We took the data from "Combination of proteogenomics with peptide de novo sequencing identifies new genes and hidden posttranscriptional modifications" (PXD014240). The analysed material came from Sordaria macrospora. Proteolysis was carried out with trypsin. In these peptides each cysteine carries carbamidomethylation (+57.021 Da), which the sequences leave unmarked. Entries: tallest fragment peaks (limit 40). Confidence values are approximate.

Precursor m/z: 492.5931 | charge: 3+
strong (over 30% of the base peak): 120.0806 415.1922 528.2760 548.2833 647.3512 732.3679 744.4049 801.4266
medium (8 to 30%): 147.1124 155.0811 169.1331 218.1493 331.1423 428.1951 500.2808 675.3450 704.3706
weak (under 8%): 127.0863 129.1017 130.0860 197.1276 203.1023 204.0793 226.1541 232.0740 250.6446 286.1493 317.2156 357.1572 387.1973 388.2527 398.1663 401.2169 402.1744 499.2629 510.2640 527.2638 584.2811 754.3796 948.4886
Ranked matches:
  REEIFGPVCAVAK, confident
Modified residues: only the fixed ones
Elemental formula: C65H106N18O19S
Theoretical neutral mass: 1474.7602 Da
Mass error: -1.9 ppm
Bond coverage: 11 of 12
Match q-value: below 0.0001
From protein: Aldehyde dehydrogenase (SMACR_08869, A0A8S8ZEQ2)
Position in protein: 395-407
Organism: Sordaria macrospora
Neutral mass: 1474.757 Da
Residues whose order the peaks leave open: R1-E2
Fragment assignments: 120.0806 imm(F); 127.0863 internal-GP-28; 129.1017 y1-18; 130.0860 y1-17; 147.1124 y1; 155.0811 internal-GP; 169.1331 internal-PV-28; 197.1276 internal-PV; 204.0793 internal-CA-28; 218.1493 y2; 232.0740 internal-CA; 286.1493 b2; 317.2156 y3; 331.1423 internal-VCA; 357.1572 internal-PVC; 387.1973 a3; 388.2527 y4; 398.1663 b3-17; 401.2169 y8^2; 415.1922 b3; 428.1951 internal-PVCA; 500.2808 a4; 510.2640 b4-18; 527.2638 internal-PVCAV; 528.2760 b4; 548.2833 y5; 647.3512 y6; 675.3450 b5; 704.3706 a6; 732.3679 b6; 744.4049 y7; 801.4266 y8; 948.4886 y9